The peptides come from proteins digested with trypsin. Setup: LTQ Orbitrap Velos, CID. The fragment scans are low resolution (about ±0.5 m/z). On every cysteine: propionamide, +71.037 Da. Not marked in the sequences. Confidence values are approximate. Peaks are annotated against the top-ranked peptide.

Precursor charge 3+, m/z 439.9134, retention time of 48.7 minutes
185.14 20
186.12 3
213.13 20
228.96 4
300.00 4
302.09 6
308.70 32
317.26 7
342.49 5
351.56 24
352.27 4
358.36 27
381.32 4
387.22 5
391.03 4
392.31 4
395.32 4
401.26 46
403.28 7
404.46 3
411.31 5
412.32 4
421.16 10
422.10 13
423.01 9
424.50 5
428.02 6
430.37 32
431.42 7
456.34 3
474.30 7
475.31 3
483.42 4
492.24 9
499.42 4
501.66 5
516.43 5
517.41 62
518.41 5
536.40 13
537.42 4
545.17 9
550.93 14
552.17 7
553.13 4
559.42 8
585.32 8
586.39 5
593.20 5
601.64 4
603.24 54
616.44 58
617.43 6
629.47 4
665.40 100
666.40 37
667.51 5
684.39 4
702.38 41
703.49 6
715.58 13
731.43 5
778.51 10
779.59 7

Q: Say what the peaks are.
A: 317.26 is y3 | 430.37 is y4 | 517.41 is y5 | 616.44 is y6 | 308.70 is y6^2 | 715.58 is y7 | 358.36 is y7^2 | 545.17 is y11^2 | 403.28 is b4 | 474.30 is b5 | 702.38 is b7 | 351.56 is b7^2 | 401.26 is b8^2 | 550.93 is b11^2 | 499.42 is y5-H2O | 536.40 is y11-H2O^2 | 585.32 is b6-H2O | 684.39 is b7-H2O | 492.24 is b10-H2O^2 | 603.24 is b6 or y12^2 | 431.42 is y4 13C | 518.41 is y5 13C | 617.43 is y6 13C | 703.49 is b7 13C

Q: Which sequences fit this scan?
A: LDSSAEVVSLVAK, probability 99%

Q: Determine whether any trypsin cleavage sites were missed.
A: Count: 0.

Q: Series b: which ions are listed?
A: b4, b5, b7, b8 and b11.

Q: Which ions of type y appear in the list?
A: y3, y4, y5, y6, y7 and y11.